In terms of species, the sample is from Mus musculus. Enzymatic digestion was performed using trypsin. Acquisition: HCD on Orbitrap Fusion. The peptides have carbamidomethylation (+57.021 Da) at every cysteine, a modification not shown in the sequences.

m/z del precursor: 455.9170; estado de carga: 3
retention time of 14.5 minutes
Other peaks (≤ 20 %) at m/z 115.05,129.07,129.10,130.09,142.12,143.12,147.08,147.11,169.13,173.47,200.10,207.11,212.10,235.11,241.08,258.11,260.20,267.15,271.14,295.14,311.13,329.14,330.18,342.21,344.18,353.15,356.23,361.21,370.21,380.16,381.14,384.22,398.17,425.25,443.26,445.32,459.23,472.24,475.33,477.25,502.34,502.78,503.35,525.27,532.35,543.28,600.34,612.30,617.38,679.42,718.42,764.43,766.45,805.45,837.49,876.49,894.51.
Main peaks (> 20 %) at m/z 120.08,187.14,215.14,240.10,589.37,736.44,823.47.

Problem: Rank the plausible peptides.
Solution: {"TIEQASFSK[GG]LK": "very high, 99%"}

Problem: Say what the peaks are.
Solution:
mz,ion
147.11,y1
260.20,y2
502.34,y3
589.37,y4
736.44,y5
823.47,y6
894.51,y7
215.14,b2
344.18,b3
472.24,b4
543.28,b5
129.10,y1-H2O
130.09,y1-NH3
718.42,y5-H2O
805.45,y6-H2O
876.49,y7-H2O
502.78,y8-H2O++
525.27,b5-H2O
612.30,b6-H2O
187.14,a2
200.10,internal QA
207.11,internal SF-CO
235.11,internal SF
240.10,internal EQ-H2O
258.11,internal EQ
311.13,internal EQA-H2O
329.14,internal EQA
330.18,internal SK[GG]
356.23,internal K[GG]L
425.25,internal SK[GG]L-H2O
443.26,internal SK[GG]L
459.23,internal FSK[GG]-H2O
477.25,internal FSK[GG]
120.08,imm F